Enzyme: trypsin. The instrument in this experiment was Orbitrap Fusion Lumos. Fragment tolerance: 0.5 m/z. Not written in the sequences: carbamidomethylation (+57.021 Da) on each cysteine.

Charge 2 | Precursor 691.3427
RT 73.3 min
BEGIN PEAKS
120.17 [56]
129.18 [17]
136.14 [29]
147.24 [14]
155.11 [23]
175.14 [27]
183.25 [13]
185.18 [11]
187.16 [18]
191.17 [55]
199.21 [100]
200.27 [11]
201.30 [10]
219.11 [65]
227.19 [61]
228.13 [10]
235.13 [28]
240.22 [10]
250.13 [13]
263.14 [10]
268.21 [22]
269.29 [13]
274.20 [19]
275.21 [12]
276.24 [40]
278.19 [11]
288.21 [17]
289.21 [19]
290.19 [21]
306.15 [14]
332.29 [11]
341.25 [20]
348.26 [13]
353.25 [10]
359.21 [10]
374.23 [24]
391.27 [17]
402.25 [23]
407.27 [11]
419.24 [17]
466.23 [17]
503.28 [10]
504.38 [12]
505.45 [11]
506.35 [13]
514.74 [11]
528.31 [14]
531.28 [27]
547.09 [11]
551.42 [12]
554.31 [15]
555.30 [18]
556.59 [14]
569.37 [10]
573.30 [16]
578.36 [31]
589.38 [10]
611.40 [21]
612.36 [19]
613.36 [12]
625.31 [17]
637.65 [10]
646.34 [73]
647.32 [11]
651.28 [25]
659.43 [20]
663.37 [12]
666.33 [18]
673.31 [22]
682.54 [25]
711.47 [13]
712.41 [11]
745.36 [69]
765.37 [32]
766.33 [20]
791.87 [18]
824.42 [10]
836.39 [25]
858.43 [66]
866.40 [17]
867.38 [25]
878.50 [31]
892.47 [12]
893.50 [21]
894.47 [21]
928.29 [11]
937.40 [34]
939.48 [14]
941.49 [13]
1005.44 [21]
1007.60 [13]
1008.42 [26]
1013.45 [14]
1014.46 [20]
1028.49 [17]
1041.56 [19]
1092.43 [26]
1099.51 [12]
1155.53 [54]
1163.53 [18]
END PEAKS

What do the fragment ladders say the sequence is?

At charge 2+, a precursor m/z of 691.3427 gives a neutral mass of 1380.671 Da.

The y-ion series, read from the C-terminus, with a start of 19.018 (water plus a proton):
y1 175.14: +156.12 = R
y2 289.21: +114.07 = N
y3 402.25: +113.04 = L/I
y4 531.28: +129.03 = E
y5 646.34: +115.06 = D
y6 745.36: +99.02 = V
y7 858.43: +113.07 = L/I
y8 1005.44: +147.01 = perhaps F, or M(+15.99)
y9 1092.43: +86.99 = S
y10 1163.53: +71.10 = A
From the final y ion to the whole peptide (MH+): 218.15 = maybe A + F, or A + M(+15.99), or M + S; order not shown

Start at 1.007 (a proton) and follow the b series from the N-terminus:
b2 219.11: +218.10 = maybe A + F, or A + M(+15.99), or M + S; order not shown
b3 290.19: +71.08 = A

Result: [218.10 Da]AS[147.01 Da]LVDELNR, incomplete where a mass is shown. L is written for L/I.

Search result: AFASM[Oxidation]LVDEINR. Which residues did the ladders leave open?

- AF: calculated 218.106, observed 218.10
- M[Oxidation]: calculated 147.035, observed 147.01
Peptide mass: 1380.671 Da (calculated).

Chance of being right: 99%
Fragment annotation:
175.14 y1
289.21 y2
402.25 y3
531.28 y4
646.34 y5
745.36 y6
858.43 y7
1005.44 y8
503.28 y8++
1092.43 y9
1163.53 y10
219.11 b2
290.19 b3
359.21 b4-H2O
191.17 a2
682.54 precursor-H2O++
120.17 imm(F)
647.32 y5 isotope